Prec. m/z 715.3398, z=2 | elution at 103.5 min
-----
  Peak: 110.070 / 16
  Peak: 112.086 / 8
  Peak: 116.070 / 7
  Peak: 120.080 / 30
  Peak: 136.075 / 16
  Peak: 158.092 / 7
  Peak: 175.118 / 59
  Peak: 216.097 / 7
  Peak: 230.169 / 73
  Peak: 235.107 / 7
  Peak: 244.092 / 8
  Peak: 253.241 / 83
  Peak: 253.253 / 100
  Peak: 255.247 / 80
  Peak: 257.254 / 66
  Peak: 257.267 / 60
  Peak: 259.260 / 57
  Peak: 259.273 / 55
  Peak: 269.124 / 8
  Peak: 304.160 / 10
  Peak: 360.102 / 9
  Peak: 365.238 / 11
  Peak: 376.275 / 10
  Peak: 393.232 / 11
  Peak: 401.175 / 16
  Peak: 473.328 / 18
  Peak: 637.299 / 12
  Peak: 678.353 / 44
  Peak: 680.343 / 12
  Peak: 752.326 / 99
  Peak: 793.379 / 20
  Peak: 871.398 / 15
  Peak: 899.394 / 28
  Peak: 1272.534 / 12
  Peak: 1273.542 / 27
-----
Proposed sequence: (tmt)-YEDDFINER [confident]
Elemental formula: C60[13C]4H93N14[15N]O22
Precursor error: -5.1 ppm
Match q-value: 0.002
Annotated peaks:
  175.118 y1+
  304.160 y2+
  678.353 y5+
  793.379 y6+
  393.232 b1+
  637.299 b3+
  752.326 b4+
  899.394 b5+
  158.092 y1-NH3+
  401.175 y3-NH3+
  365.238 a1+
  871.398 a5+
  360.102 internal-EDD
  112.086 imm(R-NH3)
  120.080 imm(F)
  136.075 imm(Y)
  230.169 whole tag

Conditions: The sample is from Mytilus galloprovincialis. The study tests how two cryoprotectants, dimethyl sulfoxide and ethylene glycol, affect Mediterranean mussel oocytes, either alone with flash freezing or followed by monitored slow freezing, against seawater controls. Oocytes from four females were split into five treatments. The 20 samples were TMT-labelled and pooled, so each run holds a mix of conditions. Experimental condition: material: oocytes; multiplexed conditions: seawater control, DMSO 1.5 M, ethylene glycol 1.5 M, each cryoprotectant with flash freezing or monitored slow freezing; fraction: 1. The peptides come from proteins digested with trypsin. Instrument for these spectra: LTQ Orbitrap Elite.